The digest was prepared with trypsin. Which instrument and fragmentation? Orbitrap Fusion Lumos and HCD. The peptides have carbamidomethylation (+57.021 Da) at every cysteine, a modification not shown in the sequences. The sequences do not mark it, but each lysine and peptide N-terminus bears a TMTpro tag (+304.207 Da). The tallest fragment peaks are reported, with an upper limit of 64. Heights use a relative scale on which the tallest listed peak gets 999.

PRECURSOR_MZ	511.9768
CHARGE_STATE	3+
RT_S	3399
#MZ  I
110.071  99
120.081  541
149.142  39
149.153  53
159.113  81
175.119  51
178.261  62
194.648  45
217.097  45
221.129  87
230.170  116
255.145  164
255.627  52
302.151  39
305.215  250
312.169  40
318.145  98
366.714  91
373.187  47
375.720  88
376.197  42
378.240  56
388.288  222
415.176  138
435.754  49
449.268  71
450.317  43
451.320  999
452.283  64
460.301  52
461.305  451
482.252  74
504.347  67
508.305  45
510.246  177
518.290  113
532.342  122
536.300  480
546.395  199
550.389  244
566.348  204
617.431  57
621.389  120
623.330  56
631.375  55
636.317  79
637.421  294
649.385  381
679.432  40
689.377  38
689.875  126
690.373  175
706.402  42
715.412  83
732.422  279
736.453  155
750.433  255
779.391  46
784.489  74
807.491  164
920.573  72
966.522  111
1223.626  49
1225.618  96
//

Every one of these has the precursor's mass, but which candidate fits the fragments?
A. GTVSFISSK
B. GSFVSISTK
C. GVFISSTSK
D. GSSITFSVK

The answer is D. Looking at matched b and y ions, we get 2 for A, 2 for B, 2 for C and 8 for D.

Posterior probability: 0.99
Explained peaks:
120.081	Imm-F
305.215	whole tag
449.268	b2
451.320	y1
508.305	a3
518.290	b3-18
536.300	b3
550.389	y2
621.389	a4
631.375	b4-18
637.421	y3
649.385	b4
732.422	b5-18
750.433	b5
784.489	y4
966.522	b7-18